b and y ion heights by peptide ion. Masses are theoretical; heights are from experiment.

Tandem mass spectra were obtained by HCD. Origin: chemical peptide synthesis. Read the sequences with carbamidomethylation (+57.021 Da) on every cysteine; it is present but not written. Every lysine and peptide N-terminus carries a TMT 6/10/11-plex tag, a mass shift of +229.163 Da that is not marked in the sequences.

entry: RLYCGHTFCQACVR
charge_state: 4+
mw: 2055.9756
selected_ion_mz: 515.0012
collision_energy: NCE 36
moz: [175.119,193.639,274.187,339.515,373.197,386.271,397.176,411.728,422.220,434.218,440.239,505.255,508.768,559.292,632.827,633.314,712.842,793.344,879.471,940.413]
int: [65.0,2.0,11.0,26.0,30.0,6.0,5.0,5.0,4.0,38.0,22.0,75.0,100.0,40.0,16.0,73.0,7.0,81.0,14.0,17.0]
ann: ["y(1)","b(1)^2","y(2)","b(6)^3","b(7)^3","b(1)","y(6)^2","b(4)^2","b(8)^3","y(3)","b(5)^2","y(4)","b(6)^2","b(7)^2","b(8)^2","y(5)","b(9)^2","y(6)","b(5)","y(7)"]

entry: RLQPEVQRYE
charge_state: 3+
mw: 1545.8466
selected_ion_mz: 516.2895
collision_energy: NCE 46
moz: [148.060,193.639,250.181,311.124,314.211,362.737,386.271,427.258,467.225,476.793,499.355,540.822,595.283,627.414,694.352,823.394,853.509,920.447,952.578,1161.590]
int: [13.0,44.0,6.0,20.0,27.0,9.0,18.0,100.0,15.0,19.0,58.0,20.0,30.0,8.0,52.0,26.0,32.0,37.0,4.0,7.0]
ann: ["y(1)","b(1)^2","b(2)^2","y(2)","b(3)^2","b(4)^2","b(1)","b(5)^2","y(3)","b(6)^2","b(2)","b(7)^2","y(4)","b(3)","y(5)","y(6)","b(5)","y(7)","b(6)","y(9)"]

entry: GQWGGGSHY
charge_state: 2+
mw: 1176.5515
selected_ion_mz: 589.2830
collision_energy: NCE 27
moz: [182.081,287.192,319.140,406.172,415.250,463.194,498.746,520.215,577.237,601.330,658.351,715.372,763.316,772.394,859.426,996.485]
int: [2.0,1.0,30.0,5.0,7.0,4.0,80.0,4.0,6.0,9.0,9.0,8.0,4.0,26.0,100.0,3.0]
ann: ["y(1)","b(1)","y(2)","y(3)","b(2)","y(4)","b(8)^2","y(5)","y(6)","b(3)","b(4)","b(5)","y(7)","b(6)","b(7)","b(8)"]

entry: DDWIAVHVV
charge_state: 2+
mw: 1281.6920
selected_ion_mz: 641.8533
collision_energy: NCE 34
moz: [217.155,345.197,354.214,453.282,460.224,524.319,533.780,583.314,646.303,759.387,823.482,830.425,929.493,1066.552]
int: [4.0,22.0,24.0,2.0,23.0,2.0,48.0,9.0,29.0,35.0,1.0,100.0,96.0,2.0]
ann: ["y(2)","b(1)","y(3)","y(4)","b(2)","y(5)","b(7)^2","b(8)^2","b(3)","b(4)","y(7)","b(5)","b(6)","b(7)"]

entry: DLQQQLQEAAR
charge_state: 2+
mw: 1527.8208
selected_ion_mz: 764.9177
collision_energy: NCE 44
moz: [175.119,246.156,317.193,344.193,345.197,446.236,458.281,574.294,586.340,687.378,714.398,815.437,842.457,943.496,955.541,1071.554,1184.638]
int: [60.0,9.0,28.0,4.0,100.0,6.0,38.0,5.0,38.0,5.0,18.0,4.0,13.0,3.0,3.0,2.0,8.0]
ann: ["y(1)","y(2)","y(3)","y(6)^2","b(1)","y(4)","b(2)","y(5)","b(3)","y(6)","b(4)","y(7)","b(5)","y(8)","b(6)","y(9)","y(10)"]

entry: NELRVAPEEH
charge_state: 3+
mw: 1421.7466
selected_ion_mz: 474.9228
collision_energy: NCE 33
moz: [156.077,256.111,285.119,344.213,371.724,421.258,456.777,473.256,475.756,505.303,511.215,569.825,582.252,586.340,634.346]
int: [81.0,2.0,11.0,3.0,9.0,3.0,13.0,22.0,22.0,4.0,5.0,71.0,3.0,4.0,100.0]
ann: ["y(1)","y(4)^2","y(2)","b(1)","b(4)^2","b(5)^2","b(6)^2","b(2)","y(8)^2","b(7)^2","y(4)","b(8)^2","y(5)","b(3)","b(9)^2"]

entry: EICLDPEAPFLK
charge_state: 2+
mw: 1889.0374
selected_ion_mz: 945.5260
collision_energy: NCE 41
moz: [359.213,376.276,472.297,489.360,632.328,636.428,733.481,745.412,804.518,860.439,933.561,957.491,1030.613,1086.534,1145.640,1157.571]
int: [100.0,50.0,37.0,27.0,45.0,8.0,53.0,12.0,16.0,74.0,2.0,2.0,20.0,9.0,1.0,4.0]
ann: ["b(1)","y(1)","b(2)","y(2)","b(3)","y(3)","y(4)","b(4)","y(5)","b(5)","y(6)","b(6)","y(7)","b(7)","y(8)","b(8)"]

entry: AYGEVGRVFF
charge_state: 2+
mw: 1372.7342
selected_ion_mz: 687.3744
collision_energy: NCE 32
moz: [166.086,301.207,313.155,464.271,481.766,521.292,531.301,604.835,625.346,650.335,724.414,749.403,806.425,853.457,910.478,962.526,1073.542]
int: [10.0,52.0,28.0,28.0,82.0,11.0,15.0,47.0,11.0,100.0,48.0,46.0,18.0,6.0,43.0,3.0,64.0]
ann: ["y(1)","b(1)","y(2)","b(2)","b(7)^2","b(3)","b(8)^2","b(9)^2","y(5)","b(4)","y(6)","b(5)","b(6)","y(7)","y(8)","b(7)","y(9)"]

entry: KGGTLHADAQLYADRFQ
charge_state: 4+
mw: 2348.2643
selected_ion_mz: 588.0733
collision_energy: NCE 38
moz: [147.076,294.145,294.218,351.559,375.238,401.763,413.580,437.259,450.246,458.305,479.945,517.640,526.834,562.353,565.273,587.428,619.867,636.310,655.385,719.414,799.373,802.519,912.457,915.603,1040.516,1111.553,1226.580]
int: [4.0,3.0,1.0,20.0,7.0,17.0,100.0,26.0,12.0,70.0,15.0,1.0,21.0,5.0,7.0,7.0,31.0,22.0,14.0,7.0,28.0,2.0,11.0,2.0,2.0,2.0,2.0]
ann: ["y(1)","y(2)","b(1)^2","b(6)^3","b(7)^3","b(4)^2","b(8)^3","b(9)^3","y(3)","b(5)^2","b(10)^3","b(11)^3","b(6)^2","b(7)^2","y(4)","b(1)","b(8)^2","y(5)","b(9)^2","b(10)^2","y(6)","b(4)","y(7)","b(5)","y(8)","y(9)","y(10)"]

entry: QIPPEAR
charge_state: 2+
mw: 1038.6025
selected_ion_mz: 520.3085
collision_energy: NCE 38
moz: [175.119,246.156,285.156,358.229,375.199,471.313,472.251,568.366,569.304,682.388,794.461,865.498]
int: [40.0,100.0,2.0,86.0,1.0,91.0,4.0,2.0,40.0,16.0,21.0,5.0]
ann: ["y(1)","y(2)","y(5)^2","b(1)","y(3)","b(2)","y(4)","b(3)","y(5)","y(6)","b(5)","b(6)"]

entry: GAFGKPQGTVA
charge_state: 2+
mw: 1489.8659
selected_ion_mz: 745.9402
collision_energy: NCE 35
moz: [189.123,287.192,358.229,460.292,475.251,505.297,508.818,562.319,572.304,572.848,601.358,651.882,701.416,919.577,929.562,986.583,1133.652,1144.688,1204.689]
int: [2.0,14.0,27.0,65.0,1.0,19.0,5.0,11.0,30.0,50.0,37.0,100.0,59.0,17.0,3.0,10.0,6.0,3.0,3.0]
ann: ["y(2)","b(1)","b(2)","b(5)^2","y(5)","b(3)","b(6)^2","b(4)","y(6)","b(7)^2","b(8)^2","b(9)^2","b(10)^2","b(5)","y(7)","y(8)","y(9)","b(7)","y(10)"]